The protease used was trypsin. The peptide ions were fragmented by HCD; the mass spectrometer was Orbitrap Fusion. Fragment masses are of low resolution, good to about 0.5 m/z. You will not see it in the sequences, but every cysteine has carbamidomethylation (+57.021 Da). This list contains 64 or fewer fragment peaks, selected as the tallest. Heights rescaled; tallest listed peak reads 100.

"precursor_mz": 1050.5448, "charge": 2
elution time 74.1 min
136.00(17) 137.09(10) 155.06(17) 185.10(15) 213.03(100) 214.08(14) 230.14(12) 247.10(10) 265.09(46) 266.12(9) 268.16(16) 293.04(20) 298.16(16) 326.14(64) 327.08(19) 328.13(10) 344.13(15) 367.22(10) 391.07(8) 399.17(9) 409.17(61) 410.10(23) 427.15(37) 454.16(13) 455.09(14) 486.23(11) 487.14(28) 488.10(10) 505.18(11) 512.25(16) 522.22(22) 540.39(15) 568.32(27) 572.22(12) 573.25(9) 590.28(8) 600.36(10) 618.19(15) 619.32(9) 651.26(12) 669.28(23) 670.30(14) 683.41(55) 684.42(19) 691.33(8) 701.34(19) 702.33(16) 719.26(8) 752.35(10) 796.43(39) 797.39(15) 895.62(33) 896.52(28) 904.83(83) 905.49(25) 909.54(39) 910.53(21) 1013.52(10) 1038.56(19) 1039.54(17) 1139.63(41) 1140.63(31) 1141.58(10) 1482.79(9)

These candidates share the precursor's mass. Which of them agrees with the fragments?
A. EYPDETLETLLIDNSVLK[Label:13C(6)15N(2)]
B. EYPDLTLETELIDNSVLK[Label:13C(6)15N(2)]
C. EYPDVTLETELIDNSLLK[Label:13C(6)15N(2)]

B - EYPDLTLETELIDNSVLK[Label:13C(6)15N(2)].

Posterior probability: 0.99
Fragment annotation: 136.00 (imm Y), 155.06 (y1), 265.09 (a2), 268.16 (y2), 293.04 (b2), 367.22 (y3), 454.16 (y4), 487.14 (b4-H2O), 488.10 (b4-H2O+i), 505.18 (b4), 568.32 (y5), 590.28 (a5), 618.19 (b5), 683.41 (y6), 684.42 (y6+i), 691.33 (a6 or y12²⁺), 701.34 (b6-H2O), 719.26 (b6), 796.43 (y7), 797.39 (y7+i), 895.62 (y16-H2O²⁺), 904.83 (y16²⁺), 909.54 (y8), 910.53 (y8+i), 1038.56 (y9), 1139.63 (y10), 1140.63 (y10+i), 1482.79 (y13)